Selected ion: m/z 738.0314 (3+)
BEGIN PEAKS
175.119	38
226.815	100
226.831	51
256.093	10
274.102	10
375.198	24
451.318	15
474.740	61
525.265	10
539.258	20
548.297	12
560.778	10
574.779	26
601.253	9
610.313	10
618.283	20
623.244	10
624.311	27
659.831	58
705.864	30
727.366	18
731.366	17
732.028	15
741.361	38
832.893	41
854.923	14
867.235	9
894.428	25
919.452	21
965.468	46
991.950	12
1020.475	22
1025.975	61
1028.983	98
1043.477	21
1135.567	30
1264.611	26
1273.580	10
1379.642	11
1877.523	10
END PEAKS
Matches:
1) [TMTpro]-QDREDEAVAYLNEAER [near certain, 99%]
PTMs: a TMTpro tag on the N-terminus | Calculated mass: 2211.0728 Da | Mass error: -0.2 ppm | Cleavages seen: 12 of 15 | Source protein: Uncharacterized protein (Bd3761, Q6MH04) | Taxon: Bdellovibrio bacteriovorus | Residues whose order the peaks leave open: Q1-D2, R3-E4, A14-E15
Peak assignments: 175.12: y1; 375.20: y3; 474.74: b5++; 539.26: b6++; 548.30: b2; 574.78: b7++; 601.25: y5-NH3; 618.28: y5; 624.31: b8++; 659.83: b9++; 731.37: y6; 732.03: precursor-H2O+++; 741.36: b10++; 832.89: y14++; 854.92: b12++; 894.43: y7; 919.45: b13++; 965.47: y8; 1135.57: y10; 1264.61: y11; 1379.64: y12

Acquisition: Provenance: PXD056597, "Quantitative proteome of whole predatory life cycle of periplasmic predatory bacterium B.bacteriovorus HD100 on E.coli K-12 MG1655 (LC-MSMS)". Source species: Bdellovibrio bacteriovorus HD100. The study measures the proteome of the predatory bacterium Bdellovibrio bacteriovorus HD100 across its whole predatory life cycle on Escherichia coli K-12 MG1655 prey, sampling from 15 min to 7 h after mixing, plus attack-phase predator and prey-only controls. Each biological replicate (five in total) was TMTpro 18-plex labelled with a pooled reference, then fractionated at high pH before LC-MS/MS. The peptides come from proteins digested with trypsin. The peptides were measured on Orbitrap Fusion Lumos.